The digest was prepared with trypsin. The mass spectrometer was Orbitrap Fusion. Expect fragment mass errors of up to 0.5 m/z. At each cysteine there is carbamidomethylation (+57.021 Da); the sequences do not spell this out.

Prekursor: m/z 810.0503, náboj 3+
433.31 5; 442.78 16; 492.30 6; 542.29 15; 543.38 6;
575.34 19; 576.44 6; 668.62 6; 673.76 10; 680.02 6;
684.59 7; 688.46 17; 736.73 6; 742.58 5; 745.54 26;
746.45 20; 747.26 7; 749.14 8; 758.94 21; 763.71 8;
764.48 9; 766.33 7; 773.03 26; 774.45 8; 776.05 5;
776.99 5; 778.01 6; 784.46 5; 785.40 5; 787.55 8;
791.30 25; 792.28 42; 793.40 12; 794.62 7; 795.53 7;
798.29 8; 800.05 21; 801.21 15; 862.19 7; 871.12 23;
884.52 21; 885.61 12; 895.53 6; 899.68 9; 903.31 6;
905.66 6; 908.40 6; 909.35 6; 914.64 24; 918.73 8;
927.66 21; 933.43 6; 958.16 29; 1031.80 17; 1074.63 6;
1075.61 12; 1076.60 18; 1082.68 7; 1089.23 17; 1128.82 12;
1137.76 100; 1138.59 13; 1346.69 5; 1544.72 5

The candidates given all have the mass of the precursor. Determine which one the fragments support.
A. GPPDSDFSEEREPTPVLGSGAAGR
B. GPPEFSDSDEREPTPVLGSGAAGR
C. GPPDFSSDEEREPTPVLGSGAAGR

Answer: C, GPPDFSSDEEREPTPVLGSGAAGR. A count of matched b and y ions gives 18 for A, 17 for B and 20 for C.

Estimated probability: 99%
Identified fragments: 442.78: y10++, 542.29: y12++, 575.34: y7, 576.44: y7 isotope, 673.76: b12++, 684.59: y14++, 688.46: y8 or b7, 749.14: y15++, 758.94: y22+++, 773.03: b14++, 787.55: y9, 791.30: y23+++, 871.12: b16++ or y17++, 884.52: y10, 885.61: y10 isotope, 905.66: y18-H2O++, 914.64: y18++, 927.66: b17++, 958.16: y19++, 1031.80: y20++, 1082.68: y12, 1089.23: y21++, 1128.82: y22-H2O++, 1137.76: y22++, 1346.69: b12, 1544.72: b14